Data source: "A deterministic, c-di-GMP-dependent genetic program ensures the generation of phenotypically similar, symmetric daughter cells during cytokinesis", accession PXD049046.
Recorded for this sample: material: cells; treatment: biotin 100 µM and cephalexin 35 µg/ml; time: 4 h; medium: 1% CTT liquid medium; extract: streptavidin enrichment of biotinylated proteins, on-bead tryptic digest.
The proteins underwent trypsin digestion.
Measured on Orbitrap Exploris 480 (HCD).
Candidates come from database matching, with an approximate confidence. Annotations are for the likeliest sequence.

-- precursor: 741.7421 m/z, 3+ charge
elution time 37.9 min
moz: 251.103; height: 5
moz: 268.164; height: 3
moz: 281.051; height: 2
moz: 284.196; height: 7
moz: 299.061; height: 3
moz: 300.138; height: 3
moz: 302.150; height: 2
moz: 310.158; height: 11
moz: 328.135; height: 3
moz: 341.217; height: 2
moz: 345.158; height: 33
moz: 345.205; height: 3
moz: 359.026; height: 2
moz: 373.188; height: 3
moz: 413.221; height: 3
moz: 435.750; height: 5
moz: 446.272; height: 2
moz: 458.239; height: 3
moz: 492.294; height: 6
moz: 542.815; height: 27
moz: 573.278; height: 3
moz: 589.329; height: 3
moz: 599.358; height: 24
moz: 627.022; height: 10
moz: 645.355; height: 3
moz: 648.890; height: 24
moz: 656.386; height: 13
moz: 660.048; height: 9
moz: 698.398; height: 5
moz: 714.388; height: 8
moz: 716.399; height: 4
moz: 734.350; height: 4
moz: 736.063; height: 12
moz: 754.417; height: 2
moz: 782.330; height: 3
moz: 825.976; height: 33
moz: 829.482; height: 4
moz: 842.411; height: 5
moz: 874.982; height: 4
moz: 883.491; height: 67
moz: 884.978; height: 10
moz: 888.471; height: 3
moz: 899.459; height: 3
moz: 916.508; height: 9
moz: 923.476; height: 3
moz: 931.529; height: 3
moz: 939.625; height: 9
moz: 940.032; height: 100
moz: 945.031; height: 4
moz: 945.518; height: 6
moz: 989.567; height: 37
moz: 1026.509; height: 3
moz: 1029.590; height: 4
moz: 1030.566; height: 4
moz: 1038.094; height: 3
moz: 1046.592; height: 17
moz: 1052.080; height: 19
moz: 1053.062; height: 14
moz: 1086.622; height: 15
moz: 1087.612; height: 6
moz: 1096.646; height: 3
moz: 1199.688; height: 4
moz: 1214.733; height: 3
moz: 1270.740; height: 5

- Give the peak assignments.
  446.27 (y4), 714.39 (y7), 435.75 (y8++), 492.29 (y9++), 542.82 (y10++), 599.36 (y11++), 648.89 (y12++), 825.98 (y13++), 883.49 (y14++), 940.03 (y15++), 627.02 (y15+++), 989.57 (y16++), 660.05 (y16+++), 1046.59 (y17++), 345.16 (b3), 458.24 (b4), 1026.51 (b7), 874.98 (y14-NH3++), 931.53 (y15-NH3++), 328.14 (b3-NH3), 736.06 (parent-NH3+++)

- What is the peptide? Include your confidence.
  {"MNVLDK(bio)VLTLRPGNTVAR": "90%"}